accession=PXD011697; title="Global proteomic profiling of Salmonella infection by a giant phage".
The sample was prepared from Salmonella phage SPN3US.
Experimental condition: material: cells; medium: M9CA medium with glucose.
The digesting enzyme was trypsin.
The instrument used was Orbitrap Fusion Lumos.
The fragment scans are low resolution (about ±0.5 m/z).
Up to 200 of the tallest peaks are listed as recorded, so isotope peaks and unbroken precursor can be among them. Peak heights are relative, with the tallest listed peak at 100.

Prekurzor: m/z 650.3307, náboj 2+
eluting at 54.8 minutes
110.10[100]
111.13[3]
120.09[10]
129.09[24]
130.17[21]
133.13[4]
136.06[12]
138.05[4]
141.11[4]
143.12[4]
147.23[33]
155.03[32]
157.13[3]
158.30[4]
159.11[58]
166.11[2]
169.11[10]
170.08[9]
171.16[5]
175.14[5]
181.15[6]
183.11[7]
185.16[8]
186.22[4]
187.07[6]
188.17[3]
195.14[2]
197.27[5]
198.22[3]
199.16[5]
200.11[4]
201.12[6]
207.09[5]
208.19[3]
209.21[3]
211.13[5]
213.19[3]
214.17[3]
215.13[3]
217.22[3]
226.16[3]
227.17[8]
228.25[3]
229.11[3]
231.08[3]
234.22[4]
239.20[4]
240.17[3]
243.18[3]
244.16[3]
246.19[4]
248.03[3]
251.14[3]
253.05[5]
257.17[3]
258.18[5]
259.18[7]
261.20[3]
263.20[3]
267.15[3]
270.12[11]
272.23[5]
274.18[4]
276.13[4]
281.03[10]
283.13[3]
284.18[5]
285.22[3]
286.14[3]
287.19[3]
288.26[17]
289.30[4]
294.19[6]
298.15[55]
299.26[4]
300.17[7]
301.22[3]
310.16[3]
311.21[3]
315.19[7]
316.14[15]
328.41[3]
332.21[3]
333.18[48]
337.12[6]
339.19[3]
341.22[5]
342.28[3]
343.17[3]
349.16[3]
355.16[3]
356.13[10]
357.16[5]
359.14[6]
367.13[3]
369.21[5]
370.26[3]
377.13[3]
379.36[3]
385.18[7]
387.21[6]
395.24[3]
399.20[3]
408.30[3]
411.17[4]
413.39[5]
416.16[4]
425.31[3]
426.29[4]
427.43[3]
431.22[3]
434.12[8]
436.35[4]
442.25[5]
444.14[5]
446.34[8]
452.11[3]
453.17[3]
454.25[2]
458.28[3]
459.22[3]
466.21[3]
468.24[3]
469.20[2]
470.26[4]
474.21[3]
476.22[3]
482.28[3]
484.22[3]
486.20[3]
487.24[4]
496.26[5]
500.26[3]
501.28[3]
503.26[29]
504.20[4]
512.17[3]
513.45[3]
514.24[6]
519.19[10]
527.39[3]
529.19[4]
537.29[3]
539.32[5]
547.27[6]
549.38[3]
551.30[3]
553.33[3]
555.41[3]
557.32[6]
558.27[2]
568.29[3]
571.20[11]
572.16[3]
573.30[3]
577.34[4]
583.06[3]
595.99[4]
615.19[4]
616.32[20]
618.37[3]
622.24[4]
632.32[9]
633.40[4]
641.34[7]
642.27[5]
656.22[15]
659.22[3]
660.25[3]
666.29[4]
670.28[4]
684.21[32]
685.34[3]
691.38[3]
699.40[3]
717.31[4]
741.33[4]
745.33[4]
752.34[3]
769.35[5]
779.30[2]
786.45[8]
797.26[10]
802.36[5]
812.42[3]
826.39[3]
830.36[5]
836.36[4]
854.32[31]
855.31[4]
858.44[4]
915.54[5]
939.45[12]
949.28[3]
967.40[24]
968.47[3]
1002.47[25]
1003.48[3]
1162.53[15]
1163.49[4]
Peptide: HC(+57.02)SEGIIGLWK
Match probability: 99%
Precursor error: +2.1 ppm
Share of listed intensity explained: 38%
Cleavages seen: 9 of 10
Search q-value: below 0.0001
From protein: Uncharacterized protein (SPN3US_0056, G5DEE9)
Protein positions: 77-87
Protein's organism: Salmonella phage
Peak labels: imm. W (159.11) | b2 (298.15) | y2 (333.18) | y1 (147.23) | b6 (684.21) | b8 (854.32) | y4 (503.26) | y9 (1002.47) | y1-H2O (129.09) | b9 (967.40) | y5 (616.32) | a6 (656.22) | y10 (1162.53) | y2-NH3 (316.14) | a9 (939.45) | b5 (571.20) | a2 (270.12) | b2-NH3 (281.03) | b7 (797.26) | y7 (786.45) | y10 isotope (1163.49) | b8-H2O (836.36) | y4 isotope (504.20) | b8 isotope (855.31) | b6 isotope (685.34) | b9 isotope (968.47) | b5 isotope (572.16) | y9 isotope (1003.48) | b7-H2O (779.30)